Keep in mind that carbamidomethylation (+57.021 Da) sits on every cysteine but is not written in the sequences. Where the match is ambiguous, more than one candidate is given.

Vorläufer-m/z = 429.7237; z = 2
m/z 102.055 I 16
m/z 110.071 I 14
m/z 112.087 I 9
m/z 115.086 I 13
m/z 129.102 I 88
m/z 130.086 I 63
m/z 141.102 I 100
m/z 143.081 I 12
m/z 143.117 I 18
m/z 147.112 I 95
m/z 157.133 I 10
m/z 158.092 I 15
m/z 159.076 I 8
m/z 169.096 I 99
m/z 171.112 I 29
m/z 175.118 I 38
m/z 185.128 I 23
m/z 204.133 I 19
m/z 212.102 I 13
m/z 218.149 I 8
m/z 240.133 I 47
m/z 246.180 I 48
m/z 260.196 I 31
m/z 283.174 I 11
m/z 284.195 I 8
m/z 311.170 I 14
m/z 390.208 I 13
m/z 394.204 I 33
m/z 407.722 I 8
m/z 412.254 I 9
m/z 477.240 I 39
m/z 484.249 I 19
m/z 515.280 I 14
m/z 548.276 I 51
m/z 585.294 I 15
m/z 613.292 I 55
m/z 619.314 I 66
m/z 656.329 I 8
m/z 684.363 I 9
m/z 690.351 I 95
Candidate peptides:
1. APAAASGASR (almost certain, 99%)
Modified residues: none; Calculated mass: 857.4355 Da; Matched intensity: 52%; Cleavages seen: 7 of 9; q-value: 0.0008; Observed mass: 857.433 Da; Residues the ladder does not order: G7-S9
Fragment matches: 112.09 (immonium R-NH3), 115.09 (int(AA-CO)), 141.10 (a2), 143.08 (int(AA)), 158.09 (y1-NH3), 159.08 (int(AS)), 169.10 (b2), 175.12 (y1), 240.13 (b3), 283.17 (a4), 311.17 (b4), 390.21 (y4), 394.20 (y9++), 477.24 (y5), 548.28 (y6), 619.31 (y7), 690.35 (y8)

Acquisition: Proteolysis was carried out with trypsin. Tandem mass spectra were obtained on Q Exactive HF by means of HCD fragmentation.